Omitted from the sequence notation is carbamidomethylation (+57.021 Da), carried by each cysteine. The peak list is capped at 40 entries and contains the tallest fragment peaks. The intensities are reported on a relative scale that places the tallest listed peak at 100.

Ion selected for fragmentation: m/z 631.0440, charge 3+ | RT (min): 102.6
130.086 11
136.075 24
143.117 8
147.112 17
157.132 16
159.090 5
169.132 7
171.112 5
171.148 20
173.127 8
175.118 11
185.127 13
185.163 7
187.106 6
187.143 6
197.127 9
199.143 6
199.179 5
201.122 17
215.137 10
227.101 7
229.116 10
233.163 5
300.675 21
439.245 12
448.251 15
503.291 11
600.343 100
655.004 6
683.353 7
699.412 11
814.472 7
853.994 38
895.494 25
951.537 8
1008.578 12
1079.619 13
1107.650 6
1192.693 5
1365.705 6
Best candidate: IAPVVREVSQIVPGGLTR (strong)
Mods: none
Elemental formula: C84H147N25O24
Intensity explained: 64%
Measured neutral mass: 1890.110 Da
Peak identities: 175.118 -> y1+, 503.291 -> y5+, 600.343 -> y6+, 300.675 -> y6++, 699.412 -> y7+, 853.994 -> y16++, 185.127 -> b2+, 1079.619 -> b10+, 1192.693 -> b11+, 157.132 -> a2+, 143.117 -> int. GL-CO, 169.132 -> int. PV-CO, 171.112 -> int. GL, 171.148 -> int. VV-CO, 187.106 -> int. VS, 187.143 -> int. LT-CO, 197.127 -> int. PV, 199.143 -> int. VV, 201.122 -> int. EV-CO, 215.137 -> int. LT, 229.116 -> int. EV

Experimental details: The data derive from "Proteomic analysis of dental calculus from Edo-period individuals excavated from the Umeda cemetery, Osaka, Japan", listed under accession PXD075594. Palaeoproteomic analysis of dental calculus from premodern commoners buried in an urban cemetery, used to identify dietary proteins and assess the accessibility of food items. Calculus from each individual was extracted separately, and EDTA and pellet fractions were analysed by LC-MS/MS alongside bone collagen stable isotope analysis. Proteolysis was carried out with trypsin. Instrument = Q Exactive Plus; fragmentation = HCD.